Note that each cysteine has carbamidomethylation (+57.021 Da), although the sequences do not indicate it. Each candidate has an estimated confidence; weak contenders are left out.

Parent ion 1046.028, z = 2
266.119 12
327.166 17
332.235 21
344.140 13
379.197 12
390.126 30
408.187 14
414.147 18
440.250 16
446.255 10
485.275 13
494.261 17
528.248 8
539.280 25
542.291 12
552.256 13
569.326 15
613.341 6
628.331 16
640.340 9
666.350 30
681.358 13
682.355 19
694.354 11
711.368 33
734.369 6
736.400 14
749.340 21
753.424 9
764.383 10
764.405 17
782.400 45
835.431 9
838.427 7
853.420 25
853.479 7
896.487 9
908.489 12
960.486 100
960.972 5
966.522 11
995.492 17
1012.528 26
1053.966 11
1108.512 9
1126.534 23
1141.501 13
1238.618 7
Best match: TAPGAELAAAIDATFGGMDALK
Confidence: 90%
Other possibilities: nothing close
PTMs: none
Chemical formula: C91H147N23O31S
Monoisotopic mass: 2090.0354 Da
Cleavages seen: 9 of 21
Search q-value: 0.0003
Protein: Superoxide dismutase (CCNA_03672, A0A0H3CDZ7)
Residues: 85-106
Protein's organism: Caulobacter vibrioides
Order taken from the database: A2-G4, A5-L7, D12-T14, F15-M18, D19-K22
Fragment assignments:
  782.400 b9
  711.368 b8
  539.280 internal PGAELA
  327.166 b4
  995.492 y21²⁺
  966.522 b11
  446.255 y4
  764.383 b9-H2O
  640.340 b7
  835.431 b10-H2O
  1108.512 y11-NH3
  838.427 y8
  1238.618 y12

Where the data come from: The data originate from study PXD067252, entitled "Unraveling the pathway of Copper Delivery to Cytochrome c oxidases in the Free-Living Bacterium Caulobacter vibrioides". The sample was obtained from Caulobacter vibrioides NA1000. The sample: strain: NA1000; material: whole cells. Protease: trypsin. MS/MS acquired on timsTOF Pro.